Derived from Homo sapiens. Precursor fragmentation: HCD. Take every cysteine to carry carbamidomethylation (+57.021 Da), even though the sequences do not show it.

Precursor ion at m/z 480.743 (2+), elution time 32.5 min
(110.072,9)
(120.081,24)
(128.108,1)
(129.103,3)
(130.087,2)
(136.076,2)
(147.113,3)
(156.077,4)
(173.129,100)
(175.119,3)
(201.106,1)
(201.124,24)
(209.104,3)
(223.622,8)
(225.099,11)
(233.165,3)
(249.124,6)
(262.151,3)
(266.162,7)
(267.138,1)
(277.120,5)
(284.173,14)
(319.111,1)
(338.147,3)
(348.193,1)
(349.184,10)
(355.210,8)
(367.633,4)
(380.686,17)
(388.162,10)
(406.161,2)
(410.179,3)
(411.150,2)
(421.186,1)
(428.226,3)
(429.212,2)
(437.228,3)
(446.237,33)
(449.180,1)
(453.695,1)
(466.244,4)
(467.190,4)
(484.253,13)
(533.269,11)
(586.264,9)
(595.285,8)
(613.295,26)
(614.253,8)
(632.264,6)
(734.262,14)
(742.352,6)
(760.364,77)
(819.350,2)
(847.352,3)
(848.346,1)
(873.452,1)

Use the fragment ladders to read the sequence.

The 2+ precursor ion, m/z 480.743, has neutral mass 959.471 Da.

Stepping through the y ions from the C-terminus, beginning from water plus a proton (19.018):
y1 147.113: +128.095 = K
y2 284.173: +137.060 = H
y3 355.210: +71.037 = A
y4 484.253: +129.043 = E
y5 613.295: +129.042 = E
y6 760.364: +147.069 = F
y7 873.452: +113.088 = L/I
How far from the last y ion to MH+? 87.03 = S

b series, N-terminal end first, starting from the mass of a proton (1.007):
b2 201.124: +200.117 = maybe L/I + S, or T + V; order not shown
b3 348.193: +147.069 = F

So the match is SLFEEAHK, and its mass works out to 959.471 Da. These steps cannot tell L from I.

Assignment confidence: 99%
Identified fragments: [(110.072, "imm(H)"), (120.081, "imm(F)"), (129.103, "y1-H2O"), (130.087, "y1-NH3"), (147.113, "y1"), (173.129, "a2"), (201.124, "b2"), (209.104, "internal AH"), (249.124, "internal FE-CO"), (266.162, "y2-H2O"), (277.120, "internal FE"), (284.173, "y2"), (338.147, "internal EAH"), (348.193, "b3"), (355.210, "y3"), (380.686, "y6++"), (406.161, "internal FEE"), (428.226, "y7-H2O++"), (437.228, "y7++"), (466.244, "y4-H2O"), (467.190, "internal EEAH"), (484.253, "y4"), (595.285, "y5-H2O"), (613.295, "y5"), (742.352, "y6-H2O"), (760.364, "y6"), (873.452, "y7")]